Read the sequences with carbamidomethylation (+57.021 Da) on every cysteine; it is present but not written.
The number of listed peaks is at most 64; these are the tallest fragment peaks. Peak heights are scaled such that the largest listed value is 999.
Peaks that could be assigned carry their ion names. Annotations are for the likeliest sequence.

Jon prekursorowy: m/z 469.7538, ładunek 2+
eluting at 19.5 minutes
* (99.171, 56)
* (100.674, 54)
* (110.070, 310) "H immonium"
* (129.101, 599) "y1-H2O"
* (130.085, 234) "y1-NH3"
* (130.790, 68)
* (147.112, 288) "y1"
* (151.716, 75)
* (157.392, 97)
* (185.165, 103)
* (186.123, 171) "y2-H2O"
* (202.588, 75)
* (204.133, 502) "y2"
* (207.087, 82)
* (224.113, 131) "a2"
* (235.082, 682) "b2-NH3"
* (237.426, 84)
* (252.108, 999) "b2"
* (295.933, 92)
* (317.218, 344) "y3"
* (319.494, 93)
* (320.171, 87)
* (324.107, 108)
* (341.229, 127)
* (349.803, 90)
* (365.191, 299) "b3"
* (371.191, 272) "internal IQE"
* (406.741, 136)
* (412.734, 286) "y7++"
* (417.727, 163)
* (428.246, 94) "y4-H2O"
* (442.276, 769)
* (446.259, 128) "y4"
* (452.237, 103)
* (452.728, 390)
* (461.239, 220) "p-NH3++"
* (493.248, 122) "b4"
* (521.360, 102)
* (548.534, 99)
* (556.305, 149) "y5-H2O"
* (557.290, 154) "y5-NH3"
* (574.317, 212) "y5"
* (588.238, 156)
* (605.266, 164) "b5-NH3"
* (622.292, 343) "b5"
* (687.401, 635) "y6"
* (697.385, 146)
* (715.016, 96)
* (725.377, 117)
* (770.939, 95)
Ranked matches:
#1 NHIQELGK, secure
Theoretical neutral mass: 937.4981 Da | Error: -5.4 ppm | Share of listed intensity explained: 67% | Cleavages seen: 7 of 7 | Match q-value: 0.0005 | Source protein: Glycine dehydrogenase (decarboxylating) (gcvP, A5FMT0) | Residues: 61-68 | Organism: Flavobacterium johnsoniae | Precursor neutral mass: 937.493 Da | Stretches of unproven order: none

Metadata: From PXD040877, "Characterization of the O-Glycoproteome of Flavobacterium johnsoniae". The biological source of the sample is Flavobacterium johnsoniae UW101. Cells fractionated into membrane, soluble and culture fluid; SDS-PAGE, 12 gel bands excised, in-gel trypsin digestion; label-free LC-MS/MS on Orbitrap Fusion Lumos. Sample conditions: strain: UW101; material: soluble fraction; extract: SDS-PAGE gel bands, trypsin digest. Proteolytic enzyme: trypsin. Instrument of acquisition: Orbitrap Fusion Lumos.